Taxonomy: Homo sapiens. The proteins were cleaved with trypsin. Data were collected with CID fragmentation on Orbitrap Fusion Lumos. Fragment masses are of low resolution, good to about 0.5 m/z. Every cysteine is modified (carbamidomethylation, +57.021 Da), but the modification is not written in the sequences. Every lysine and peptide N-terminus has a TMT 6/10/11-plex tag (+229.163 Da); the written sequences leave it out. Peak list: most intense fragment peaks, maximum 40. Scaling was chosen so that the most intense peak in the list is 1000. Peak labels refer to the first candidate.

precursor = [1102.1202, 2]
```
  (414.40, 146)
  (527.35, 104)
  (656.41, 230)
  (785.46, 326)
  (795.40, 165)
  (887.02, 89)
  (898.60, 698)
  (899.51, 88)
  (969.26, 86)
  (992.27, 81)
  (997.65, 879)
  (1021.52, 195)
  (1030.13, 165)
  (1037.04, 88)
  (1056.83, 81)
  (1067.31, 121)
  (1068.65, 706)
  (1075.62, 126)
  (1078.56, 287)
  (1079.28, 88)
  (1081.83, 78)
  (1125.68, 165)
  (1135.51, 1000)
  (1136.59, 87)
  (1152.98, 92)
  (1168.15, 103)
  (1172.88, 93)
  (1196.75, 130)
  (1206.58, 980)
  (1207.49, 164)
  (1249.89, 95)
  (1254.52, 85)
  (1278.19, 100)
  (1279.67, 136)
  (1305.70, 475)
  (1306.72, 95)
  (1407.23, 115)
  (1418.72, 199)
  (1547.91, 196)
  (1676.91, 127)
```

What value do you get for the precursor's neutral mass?
First m/z − 1.00728, then × 2: 2202.226 Da.

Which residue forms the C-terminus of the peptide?
That is arginine (R).

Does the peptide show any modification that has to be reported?
No modifications to list.

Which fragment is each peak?
ion	m/z
y7	795.40
y9 +PE	1021.52
y10 +G	1078.56
y11 +G	1135.51
y12 +A	1206.58
y13 +V	1305.70
y14 +L	1418.72
y15 +E	1547.91
y16 +E	1676.91
b2 +LA	414.40
b3 +L	527.35
b4 +E	656.41
b5 +E	785.46
b6 +L	898.60
b7 +V	997.65
b8 +A	1068.65
b9 +G	1125.68
b11 +GP	1279.67
b6 13C	899.51
y11 13C	1136.59
y12 13C	1207.49
y13 13C	1306.72

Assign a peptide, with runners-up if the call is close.
#1 LALEELVAGGPEAFAAFLR [0.99]

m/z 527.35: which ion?
The peak at m/z 527.35 comes from b3, that is, the first 3 residues (LAL), charge 1+.

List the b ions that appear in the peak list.
b2, b3, b4, b5, b6, b7, b8, b9 and b11.